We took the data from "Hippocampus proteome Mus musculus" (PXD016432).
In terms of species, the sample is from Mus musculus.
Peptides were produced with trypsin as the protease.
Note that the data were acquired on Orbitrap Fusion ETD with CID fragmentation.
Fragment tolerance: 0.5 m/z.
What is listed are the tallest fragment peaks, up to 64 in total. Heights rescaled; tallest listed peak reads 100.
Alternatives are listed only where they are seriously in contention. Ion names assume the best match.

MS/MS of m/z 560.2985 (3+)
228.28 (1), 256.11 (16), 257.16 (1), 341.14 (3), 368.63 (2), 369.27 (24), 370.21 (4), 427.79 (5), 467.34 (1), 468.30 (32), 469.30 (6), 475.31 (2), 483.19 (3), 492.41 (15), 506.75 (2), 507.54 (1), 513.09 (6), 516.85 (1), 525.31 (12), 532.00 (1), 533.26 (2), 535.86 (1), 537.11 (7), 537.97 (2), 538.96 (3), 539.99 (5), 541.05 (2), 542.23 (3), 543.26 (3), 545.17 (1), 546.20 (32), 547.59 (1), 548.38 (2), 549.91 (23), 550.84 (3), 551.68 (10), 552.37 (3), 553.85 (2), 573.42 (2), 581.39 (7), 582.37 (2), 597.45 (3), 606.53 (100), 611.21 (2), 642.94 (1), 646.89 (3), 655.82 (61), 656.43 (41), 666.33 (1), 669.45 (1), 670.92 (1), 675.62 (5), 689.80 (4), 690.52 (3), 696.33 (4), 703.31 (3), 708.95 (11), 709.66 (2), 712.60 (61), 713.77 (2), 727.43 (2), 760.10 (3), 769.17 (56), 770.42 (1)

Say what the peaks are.
b2: 256.11
b3: 369.27
b3 M+1: 370.21
y7 2+: 427.79
b4: 468.30
b4 M+1: 469.30
y8 2+: 492.41
y9 2+: 549.91
b5: 581.39
b5 M+1: 582.37
y10 2+: 606.53
y11 2+: 655.82
b6: 696.33
y12 2+: 712.60
y13 2+: 769.17

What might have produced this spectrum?
[+43.0058]-VLLVIDEPHTDWAK (strong)